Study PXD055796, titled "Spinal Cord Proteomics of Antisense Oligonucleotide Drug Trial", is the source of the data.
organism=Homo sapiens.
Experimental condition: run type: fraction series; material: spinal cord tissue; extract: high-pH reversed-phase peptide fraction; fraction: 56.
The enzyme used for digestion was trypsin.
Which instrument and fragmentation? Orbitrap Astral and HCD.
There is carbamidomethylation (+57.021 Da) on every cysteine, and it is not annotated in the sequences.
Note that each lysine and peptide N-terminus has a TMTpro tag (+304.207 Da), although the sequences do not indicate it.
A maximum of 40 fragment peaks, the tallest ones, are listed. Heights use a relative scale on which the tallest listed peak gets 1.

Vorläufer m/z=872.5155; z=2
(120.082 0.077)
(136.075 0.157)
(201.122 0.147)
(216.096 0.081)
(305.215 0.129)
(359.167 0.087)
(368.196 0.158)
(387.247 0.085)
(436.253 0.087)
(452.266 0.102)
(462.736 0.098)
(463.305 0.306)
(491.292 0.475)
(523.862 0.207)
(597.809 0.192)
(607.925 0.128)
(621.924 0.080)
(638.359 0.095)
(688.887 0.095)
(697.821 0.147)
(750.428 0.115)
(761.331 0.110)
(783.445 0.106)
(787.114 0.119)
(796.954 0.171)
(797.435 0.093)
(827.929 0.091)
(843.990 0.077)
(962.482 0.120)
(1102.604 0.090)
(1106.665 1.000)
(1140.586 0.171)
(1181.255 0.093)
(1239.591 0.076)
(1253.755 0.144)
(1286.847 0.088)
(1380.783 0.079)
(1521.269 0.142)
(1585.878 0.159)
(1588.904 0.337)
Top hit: WFPLLGAPAGAALR (confidence 60%)
Ions assigned: 783.45 y(9), 1106.67 y(12), 491.29 b(1), 638.36 b(2), 120.08 F immonium, 305.22 cleaved tag